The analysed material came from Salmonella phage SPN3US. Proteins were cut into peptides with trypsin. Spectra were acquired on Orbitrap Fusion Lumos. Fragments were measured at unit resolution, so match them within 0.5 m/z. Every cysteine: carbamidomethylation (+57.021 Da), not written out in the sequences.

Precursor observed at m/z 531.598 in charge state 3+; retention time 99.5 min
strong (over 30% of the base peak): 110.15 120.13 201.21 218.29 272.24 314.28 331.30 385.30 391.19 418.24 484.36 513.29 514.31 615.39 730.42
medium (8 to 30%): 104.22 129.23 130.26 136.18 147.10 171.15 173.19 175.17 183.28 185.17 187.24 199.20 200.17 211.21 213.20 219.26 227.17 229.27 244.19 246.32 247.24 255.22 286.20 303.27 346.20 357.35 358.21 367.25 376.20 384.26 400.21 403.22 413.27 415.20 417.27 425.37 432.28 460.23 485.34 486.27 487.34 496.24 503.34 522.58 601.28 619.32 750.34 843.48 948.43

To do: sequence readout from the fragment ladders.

The precursor sits at m/z 531.598 with charge 3+, so the neutral mass is 1591.772 Da.

y series (read from the C-terminus; start 19.018, water plus a proton):
y1 175.17: +156.15 = R
y2 272.24: +97.07 = P
y3 385.30: +113.06 = L/I
y4 484.36: +99.06 = V
y5 615.39: +131.03 = M
y6 730.42: +115.03 = D
y7 843.48: +113.06 = L/I
Intact peptide (MH+) less the final y ion: 749.30 = a gap of unknown composition

b-ion series, N-terminus onward, starting at 1.007 (a proton):
b2 229.27: +228.26 = a gap, perhaps D + L/I, or E + V, or M + P, or N + N
b3 376.20: +146.93 = F
b(n) 619.32: +243.12 = a gap, perhaps D + K/Q, or E + N, or G + W, or R + S
b(n) 750.34: +131.02 = M

From these steps alone: [gap 228.26]F[gap 243.12]MLDMVLPR. Leu and Ile weigh the same, so both are written L.

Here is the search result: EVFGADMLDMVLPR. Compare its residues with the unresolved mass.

- EV: calculated 228.111, observed 228.26
- GAD: calculated 243.086, observed 243.12
The peptide's calculated mass is 1591.774 Da.

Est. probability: 0.99
Marked peaks:
mz,ion
385.30,y3
484.36,y4
730.42,y6
201.21,a2
615.39,y5
120.13,F immonium
272.24,y2
229.27,b2
175.17,y1
486.27,b5-H2O
619.32,b6
104.22,M immonium
601.28,b6-H2O
415.20,b4-H2O
750.34,b7
255.22,y2-NH3
432.28,b8 2+
843.48,y7
485.34,y4 iso1
376.20,b3